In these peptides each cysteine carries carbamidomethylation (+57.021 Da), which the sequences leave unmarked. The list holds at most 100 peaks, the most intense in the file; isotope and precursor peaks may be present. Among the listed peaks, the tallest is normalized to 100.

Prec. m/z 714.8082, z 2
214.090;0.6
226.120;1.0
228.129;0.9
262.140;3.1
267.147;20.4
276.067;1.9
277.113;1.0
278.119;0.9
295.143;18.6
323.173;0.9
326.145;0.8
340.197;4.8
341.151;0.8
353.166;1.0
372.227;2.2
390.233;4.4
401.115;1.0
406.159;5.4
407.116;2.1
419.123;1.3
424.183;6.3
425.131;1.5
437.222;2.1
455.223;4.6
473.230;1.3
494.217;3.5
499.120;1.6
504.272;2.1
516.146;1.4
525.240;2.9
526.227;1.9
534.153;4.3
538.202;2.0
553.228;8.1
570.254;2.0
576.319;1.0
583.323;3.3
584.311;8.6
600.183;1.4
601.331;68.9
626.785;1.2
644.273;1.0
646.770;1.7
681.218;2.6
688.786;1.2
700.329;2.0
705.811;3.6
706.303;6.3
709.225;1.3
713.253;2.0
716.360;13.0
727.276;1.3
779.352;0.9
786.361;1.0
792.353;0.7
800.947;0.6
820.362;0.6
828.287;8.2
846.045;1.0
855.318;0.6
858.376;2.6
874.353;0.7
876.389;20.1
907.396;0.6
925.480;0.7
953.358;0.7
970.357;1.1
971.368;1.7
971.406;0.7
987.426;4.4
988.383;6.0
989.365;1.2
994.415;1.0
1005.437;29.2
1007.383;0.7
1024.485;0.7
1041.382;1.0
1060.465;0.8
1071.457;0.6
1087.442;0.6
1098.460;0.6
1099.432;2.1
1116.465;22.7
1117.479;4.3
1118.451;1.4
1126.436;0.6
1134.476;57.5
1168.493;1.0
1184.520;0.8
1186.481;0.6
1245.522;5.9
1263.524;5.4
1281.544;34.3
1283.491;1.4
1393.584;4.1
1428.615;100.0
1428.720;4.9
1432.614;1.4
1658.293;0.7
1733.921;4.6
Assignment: FFEECDPNKDK (secure)
Mods: only the fixed ones
Precursor error: -0.6 ppm
Cleavages seen: 8 of 10
From protein: SPARC-like protein 1 (SPARCL1, Q14515)
Protein positions: 630-640
Stretches of unproven order: C5-D6, D10-K11
Assignments: y2 (262.140); y3 (390.233); y4 (504.272); y5 (601.331); y7 (876.389); y8 (1005.437); y9 (1134.476); y10 (1281.544); b2 (295.143); b3 (424.183); b4 (553.228); b6 (828.287); y3-H2O (372.227); y5-H2O (583.323); y5-NH3 (584.311); y7-H2O (858.376); y8-H2O (987.426); y8-H2O 2+ (494.217); y9-H2O (1116.465); y10-H2O (1263.524); a2 (267.147); prec-H2O 2+ (705.811); prec-NH3 2+ (706.303); prec (1428.615); CD internal (276.067); PNK internal (340.197); EEC-H2O internal (401.115); FEE internal (406.159); EEC internal (419.123); DPNK internal (455.223); EECD internal (534.153)

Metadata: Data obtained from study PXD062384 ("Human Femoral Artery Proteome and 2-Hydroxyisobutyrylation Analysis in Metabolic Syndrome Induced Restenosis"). The biological source of the sample is Homo sapiens. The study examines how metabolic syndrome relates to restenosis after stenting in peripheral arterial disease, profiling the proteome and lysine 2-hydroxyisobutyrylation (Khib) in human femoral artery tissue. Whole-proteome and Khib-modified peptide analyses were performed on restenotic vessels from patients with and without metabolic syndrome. The proteins had been digested by trypsin. Run on timsTOF Pro. The peak lists were processed by MaxQuant, which moves fragments of known charge to their 1+ m/z.